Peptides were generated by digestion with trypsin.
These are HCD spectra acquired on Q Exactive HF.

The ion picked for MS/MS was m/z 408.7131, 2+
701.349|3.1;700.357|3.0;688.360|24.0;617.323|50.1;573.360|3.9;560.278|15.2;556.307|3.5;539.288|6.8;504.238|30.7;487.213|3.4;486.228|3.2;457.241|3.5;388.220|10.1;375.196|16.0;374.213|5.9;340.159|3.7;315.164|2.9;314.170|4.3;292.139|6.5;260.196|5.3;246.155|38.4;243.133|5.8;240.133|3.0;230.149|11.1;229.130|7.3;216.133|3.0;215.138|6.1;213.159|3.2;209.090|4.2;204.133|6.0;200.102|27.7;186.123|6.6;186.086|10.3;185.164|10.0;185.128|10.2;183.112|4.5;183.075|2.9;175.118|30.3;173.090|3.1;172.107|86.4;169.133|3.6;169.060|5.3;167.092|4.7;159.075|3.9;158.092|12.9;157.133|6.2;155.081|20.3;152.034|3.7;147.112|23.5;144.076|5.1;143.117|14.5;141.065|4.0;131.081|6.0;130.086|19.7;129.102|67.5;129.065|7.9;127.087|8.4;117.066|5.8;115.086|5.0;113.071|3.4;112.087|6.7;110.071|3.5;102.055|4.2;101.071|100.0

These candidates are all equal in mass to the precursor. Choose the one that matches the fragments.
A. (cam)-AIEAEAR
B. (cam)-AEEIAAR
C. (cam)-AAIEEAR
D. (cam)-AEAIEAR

Option C.

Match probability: 90%
Peak identities:
101.071 → a1
172.107 → a2
617.323 → y5
246.155 → y2
504.238 → y4
175.118 → y1
200.102 → b2
688.360 → y6
375.196 → y3
158.092 → y1-NH3
185.128 → internal AI
129.065 → b1
229.130 → y2-NH3
112.087 → imm. R-NH3
157.133 → internal AI-CO
215.138 → internal IE-CO
243.133 → internal IE
314.170 → internal AIE
102.055 → imm. E
487.213 → y4-NH3
486.228 → y4-H2O